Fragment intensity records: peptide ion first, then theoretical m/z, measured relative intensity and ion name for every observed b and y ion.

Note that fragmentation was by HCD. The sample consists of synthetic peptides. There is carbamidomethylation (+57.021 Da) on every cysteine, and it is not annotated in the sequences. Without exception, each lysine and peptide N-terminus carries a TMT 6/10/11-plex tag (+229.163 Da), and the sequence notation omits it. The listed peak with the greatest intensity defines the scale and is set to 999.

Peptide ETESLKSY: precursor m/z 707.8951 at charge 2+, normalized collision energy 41
182.081 (60) [y1+]
359.213 (769) [b1+]
460.260 (350) [b2+]
573.842 (150) [b6++]
589.303 (849) [b3+]
626.371 (759) [y3+]
676.335 (999) [b4+]
789.419 (400) [b5+]
826.487 (300) [y5+]
955.530 (100) [y6+]
1056.578 (230) [y7+]

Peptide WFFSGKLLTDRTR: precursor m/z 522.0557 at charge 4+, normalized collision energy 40
175.119 (577) [y1+]
216.638 (955) [y3++]
274.151 (44) [y4++]
276.167 (289) [y2+]
324.675 (44) [y5++]
416.250 (688) [b1+]
432.268 (333) [y3+]
437.759 (67) [y7++]
459.279 (133) [y10+++]
508.302 (133) [y11+++]
557.324 (244) [y12+++]
563.318 (999) [b2+]
604.019 (44) [b11+++]
606.352 (955) [b6++]
637.701 (244) [b12+++]
648.342 (133) [y5+]
662.895 (244) [b7++]
688.415 (155) [y10++]
710.386 (244) [b3+]
761.426 (89) [y6+]
761.949 (178) [y11++]
797.418 (111) [b4+]
827.474 (311) [b10++]
835.483 (244) [y12++]
854.440 (89) [b5+]
874.510 (67) [y7+]

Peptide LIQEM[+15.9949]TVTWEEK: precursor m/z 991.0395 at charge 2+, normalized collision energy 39
343.254 (999) [b1+]
376.276 (549) [y1+]
456.338 (569) [b2+]
505.318 (460) [y2+]
584.397 (350) [b3+]
634.361 (250) [y3+]
713.440 (320) [b4+]
820.440 (260) [y4+]
860.475 (40) [b5+]
921.488 (290) [y5+]
961.523 (40) [b6+]
1020.556 (200) [y6+]
1060.591 (20) [b7+]
1121.604 (80) [y7+]
1161.639 (20) [b8+]